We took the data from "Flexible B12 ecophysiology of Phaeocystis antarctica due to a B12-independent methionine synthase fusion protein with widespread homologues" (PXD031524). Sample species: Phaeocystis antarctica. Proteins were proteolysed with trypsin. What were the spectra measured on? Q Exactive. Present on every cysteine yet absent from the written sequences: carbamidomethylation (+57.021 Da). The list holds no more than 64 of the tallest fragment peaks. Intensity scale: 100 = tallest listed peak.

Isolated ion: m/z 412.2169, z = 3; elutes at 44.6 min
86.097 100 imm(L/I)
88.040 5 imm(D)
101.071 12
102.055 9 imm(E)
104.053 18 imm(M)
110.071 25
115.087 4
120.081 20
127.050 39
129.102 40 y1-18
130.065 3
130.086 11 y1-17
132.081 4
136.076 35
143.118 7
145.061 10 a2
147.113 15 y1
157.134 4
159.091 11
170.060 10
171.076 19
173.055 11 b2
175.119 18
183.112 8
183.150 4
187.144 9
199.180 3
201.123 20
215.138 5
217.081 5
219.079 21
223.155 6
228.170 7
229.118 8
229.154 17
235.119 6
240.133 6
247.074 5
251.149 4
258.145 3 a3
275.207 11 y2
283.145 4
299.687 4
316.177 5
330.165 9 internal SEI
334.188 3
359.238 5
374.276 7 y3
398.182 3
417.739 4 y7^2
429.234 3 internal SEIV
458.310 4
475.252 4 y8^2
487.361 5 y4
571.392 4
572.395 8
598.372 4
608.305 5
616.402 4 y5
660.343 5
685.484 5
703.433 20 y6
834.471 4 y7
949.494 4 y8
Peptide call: GDLDMSEIVKK (prob. 99%)
Modified residues: none; Elemental formula: C52H91N13O19S; Calculated monoisotopic mass: 1233.6275 Da; Error: +1.1 ppm; Bonds covered: 9 of 10; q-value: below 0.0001